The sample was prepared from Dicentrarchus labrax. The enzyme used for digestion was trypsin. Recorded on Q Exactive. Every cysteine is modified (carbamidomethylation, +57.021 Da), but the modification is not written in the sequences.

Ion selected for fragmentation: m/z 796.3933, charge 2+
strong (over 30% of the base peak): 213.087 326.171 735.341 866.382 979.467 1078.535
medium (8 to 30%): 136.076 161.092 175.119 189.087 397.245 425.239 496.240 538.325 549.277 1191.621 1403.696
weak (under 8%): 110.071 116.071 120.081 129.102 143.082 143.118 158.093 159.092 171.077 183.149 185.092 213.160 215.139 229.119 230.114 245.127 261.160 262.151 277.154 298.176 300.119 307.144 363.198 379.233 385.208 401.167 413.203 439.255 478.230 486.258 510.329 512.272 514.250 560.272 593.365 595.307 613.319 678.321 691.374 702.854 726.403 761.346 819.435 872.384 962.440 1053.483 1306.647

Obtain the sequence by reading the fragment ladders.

The 2+ precursor at m/z 796.3933 corresponds to a neutral mass of 1590.772 Da.

With water plus a proton (19.018) as the starting point, the y ladder from the C-terminus reads:
y1 175.119: +156.101 = R
y2 262.151: +87.032 = S
y3 363.198: +101.047 = T
y4 549.277: +186.079 = W
y5 678.321: +129.044 = E
y6 735.341: +57.020 = G
y7 866.382: +131.041 = M
y8 979.467: +113.085 = L/I
y9 1078.535: +99.068 = V
y10 1191.621: +113.086 = L/I
y11 1306.647: +115.026 = D
y12 1403.696: +97.049 = P
Whole peptide (MH+) minus the last y ion: 188.08 = a gap that may be S + T (this step gives no order)

b ladder, read from the N-terminal end, beginning with a proton (1.007):
b2 189.087: +188.080 = a gap that may be G + M, or S + T (this step gives no order)
b4 401.167: +212.080 = a gap that may be D + P (this step gives no order)
b5 514.250: +113.083 = L/I
b6 613.319: +99.069 = V
b7 726.403: +113.084 = L/I

What the steps support is [gap 188.080]PDLVLMGEWTSR; they leave the rest open. L is written for L/I.

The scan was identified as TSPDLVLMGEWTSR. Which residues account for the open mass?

TS accounts for the 188.080 gap (calc. 188.080).
Its calculated mass is 1590.771 Da, and the precursor gives 1590.772.

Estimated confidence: 99%
Identified fragments: 979.47 = y8+; 866.38 = y7+; 735.34 = y6+; 326.17 = internal-PDL; 213.09 = internal-PD; 1078.54 = y9+; 425.24 = internal-PDLV; 549.28 = y4+; 1191.62 = y10+; 496.24 = b5-H2O+; 189.09 = b2+; 175.12 = y1+; 161.09 = a2+; 538.33 = internal-PDLVL; 1403.70 = y12+; 185.09 = internal-SP; 1306.65 = y11+; 514.25 = b5+; 300.12 = internal-SPD; 678.32 = y5+; 595.31 = b6-H2O+; 363.20 = y3+; 413.20 = internal-SPDL; 213.16 = internal-LV; 613.32 = b6+; 262.15 = y2+; 962.44 = y8-NH3+; 401.17 = b4+; 726.40 = b7+; 171.08 = b2-H2O+; 158.09 = y1-NH3+; 245.13 = y2-NH3+; 159.09 = Imm-W; 229.12 = internal-DL; 486.26 = a5+